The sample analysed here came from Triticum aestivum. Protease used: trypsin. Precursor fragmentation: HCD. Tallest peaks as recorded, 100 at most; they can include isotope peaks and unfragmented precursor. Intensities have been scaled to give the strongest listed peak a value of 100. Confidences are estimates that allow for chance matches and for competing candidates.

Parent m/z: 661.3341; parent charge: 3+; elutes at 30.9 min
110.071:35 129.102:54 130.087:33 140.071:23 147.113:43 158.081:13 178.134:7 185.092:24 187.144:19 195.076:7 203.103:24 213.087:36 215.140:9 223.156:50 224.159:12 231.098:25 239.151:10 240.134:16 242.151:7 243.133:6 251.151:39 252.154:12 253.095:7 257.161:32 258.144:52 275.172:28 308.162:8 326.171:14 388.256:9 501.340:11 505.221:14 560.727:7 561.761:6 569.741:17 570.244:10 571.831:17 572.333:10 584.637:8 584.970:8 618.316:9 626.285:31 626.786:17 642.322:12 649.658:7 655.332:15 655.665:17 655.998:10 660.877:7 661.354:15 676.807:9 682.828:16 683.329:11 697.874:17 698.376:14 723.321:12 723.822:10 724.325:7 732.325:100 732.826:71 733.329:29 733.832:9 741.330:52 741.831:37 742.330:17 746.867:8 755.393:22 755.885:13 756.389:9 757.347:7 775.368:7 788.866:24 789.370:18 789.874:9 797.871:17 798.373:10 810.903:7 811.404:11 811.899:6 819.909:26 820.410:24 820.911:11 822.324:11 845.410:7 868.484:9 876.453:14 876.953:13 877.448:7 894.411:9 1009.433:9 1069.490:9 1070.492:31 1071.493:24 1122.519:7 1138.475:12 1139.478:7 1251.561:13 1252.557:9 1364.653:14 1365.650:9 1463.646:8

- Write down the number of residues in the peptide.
  17 residues long.

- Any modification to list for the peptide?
  None to report.

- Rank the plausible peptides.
  ETIEDHDERLGADIIQK
Certainty: high
Other contenders: nothing close

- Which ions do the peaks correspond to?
  - imm. H, 110.071
- y1-H2O, 129.102
- y1-NH3, 130.087
- y1, 147.113
- internal TI-CO, 187.144
- a2, 203.103
- b2-H2O, 213.087
- internal TI, 215.140
- b2, 231.098
- internal IQ, 242.151
- internal IE, 243.133
- internal DH, 253.095
- y2-H2O, 257.161
- y2-NH3, 258.144
- y2, 275.172
- b3-H2O, 326.171
- y3, 388.256
- y4, 501.340
- y10++, 571.831
- y10++ iso1, 572.333
- y15+++, 584.637
- y15+++ iso1, 584.970
- y16+++, 618.316
- prec-H2O+++, 655.332
- prec-H2O+++ iso1, 655.665
- prec-H2O+++ iso2, 655.998
- y12++, 697.874
- y12++ iso1, 698.376
- b13-H2O++, 732.325
- b13-H2O++ iso1, 732.826
- b13-H2O++ iso2, 733.329
- b13-H2O++ iso3, 733.832
- b13++, 741.330
- b13++ iso1, 741.831
- b13++ iso2, 742.330
- y13++, 755.393
- b14-H2O++, 788.866
- b14-H2O++ iso1, 789.370
- b14-H2O++ iso2, 789.874
- b14++, 797.871
- b14++ iso1, 798.373
- y14-H2O++, 810.903
- y14-NH3++, 811.404
- y14-NH3++ iso1, 811.899
- y14++, 819.909
- y14++ iso1, 820.410
- y14++ iso2, 820.911
- b7-H2O, 822.324
- b15-H2O++, 845.410
- y15++, 876.453
- y15++ iso1, 876.953
- y15++ iso2, 877.448
- b13-H2O, 1463.646